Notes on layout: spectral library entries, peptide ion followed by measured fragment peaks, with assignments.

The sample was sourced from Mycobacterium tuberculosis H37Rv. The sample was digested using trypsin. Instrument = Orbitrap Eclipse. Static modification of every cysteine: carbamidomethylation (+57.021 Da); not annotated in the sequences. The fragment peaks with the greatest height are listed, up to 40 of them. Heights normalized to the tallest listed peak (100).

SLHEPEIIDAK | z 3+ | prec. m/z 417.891
693.323 (15) [b6]
634.379 (93)
633.378 (67)
632.375 (20)
559.345 (12) [y5]
546.344 (8)
468.296 (16)
467.226 (31) [b4]
446.262 (24) [y4]
433.262 (17)
432.258 (15)
389.215 (12)
385.257 (63)
369.225 (24)
362.157 (7)
346.151 (7)
338.184 (24) [b3]
333.177 (22) [y3]
315.054 (12)
301.132 (7)
288.204 (14)
282.642 (8) [b5(2+)]
274.188 (27)
267.110 (16)
253.094 (10)
229.120 (7)
218.150 (42) [y2]
201.124 (21) [b2]
193.132 (15)
183.150 (8)
181.663 (8)
175.119 (56)
173.129 (100) [a2]
158.092 (13)
147.113 (22) [y1]
136.076 (19)
130.086 (14) [y1-NH3]
129.102 (27) [y1-H2O]
120.081 (39)
110.071 (23) [imm(H)]
Est. probability: 0.99

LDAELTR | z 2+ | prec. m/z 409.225
704.359 (95) [y6]
703.417 (14)
686.348 (9) [y6-H2O]
646.360 (31)
645.356 (8)
632.381 (9)
606.304 (6)
589.332 (100) [y5]
518.296 (23) [y4]
517.318 (8)
505.741 (12)
500.285 (6) [y4-H2O]
392.228 (7)
389.252 (37) [y3]
372.234 (12)
371.241 (15) [y3-H2O]
348.203 (49)
334.223 (21)
316.115 (10) [internal-DAE]
276.167 (9) [y2]
271.028 (10)
259.141 (14) [y2-NH3]
235.119 (9)
229.119 (28) [b2]
229.002 (7)
215.139 (7) [internal-LT]
201.124 (29) [a2]
201.088 (6) [internal-AE]
187.144 (25) [internal-LT-CO]
185.165 (13)
183.113 (27)
175.119 (44) [y1]
173.129 (6)
159.077 (6)
158.092 (8) [y1-NH3]
157.134 (16)
143.118 (24)
136.076 (12)
129.102 (23)
110.071 (10)
Est. probability: 0.99